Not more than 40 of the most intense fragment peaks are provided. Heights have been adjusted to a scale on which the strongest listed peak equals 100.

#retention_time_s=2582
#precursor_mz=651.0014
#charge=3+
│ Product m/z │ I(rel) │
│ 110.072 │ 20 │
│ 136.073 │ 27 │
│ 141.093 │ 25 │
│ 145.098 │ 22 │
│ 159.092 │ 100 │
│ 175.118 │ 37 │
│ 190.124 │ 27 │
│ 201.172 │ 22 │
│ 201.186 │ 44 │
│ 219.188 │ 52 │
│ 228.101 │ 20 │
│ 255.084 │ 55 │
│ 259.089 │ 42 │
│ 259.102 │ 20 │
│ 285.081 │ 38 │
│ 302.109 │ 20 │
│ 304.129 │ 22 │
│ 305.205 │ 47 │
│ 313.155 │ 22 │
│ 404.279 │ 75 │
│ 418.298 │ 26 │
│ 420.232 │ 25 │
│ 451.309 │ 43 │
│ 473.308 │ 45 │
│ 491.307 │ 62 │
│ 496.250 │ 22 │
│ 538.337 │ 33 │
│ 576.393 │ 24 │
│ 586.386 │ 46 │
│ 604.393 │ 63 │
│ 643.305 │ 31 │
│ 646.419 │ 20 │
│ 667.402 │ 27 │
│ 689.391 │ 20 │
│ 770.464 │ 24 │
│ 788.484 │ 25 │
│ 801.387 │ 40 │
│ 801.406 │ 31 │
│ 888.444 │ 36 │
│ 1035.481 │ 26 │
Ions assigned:
175.118 y1 +R
496.250 y4 +SFS
643.305 y5 +F
801.387 y7 +SA
1035.481 y9 +FS
404.279 b1 +(itraq8)-V
491.307 b2 +S
604.393 b3 +L
788.484 b5 +PS
313.155 y5-H2O^2
473.308 b2-H2O
586.386 b3-H2O
770.464 b5-H2O
576.393 a3
Putative peptide: (itraq8)-VSLPSQFSSAFSFSR
Est. probability: 99%
Chemical formula: C82[13C]7H135N22[15N]O26
Precursor mass error: -16.9 ppm
Bond coverage: 9 of 14
Observed mass: 1949.982 Da
Stretches of unproven order: P4-S5, F7-S8, S9-A10, S12-S14

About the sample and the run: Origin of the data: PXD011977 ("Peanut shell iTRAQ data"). The sample under study is from Arachis hypogaea. Sample conditions: run type: fraction series; material: shell; extract: high-pH reversed-phase peptide fraction; itraq channels: mixed treatment conditions. Protein cleavage by trypsin. Recorded on TripleTOF 5600.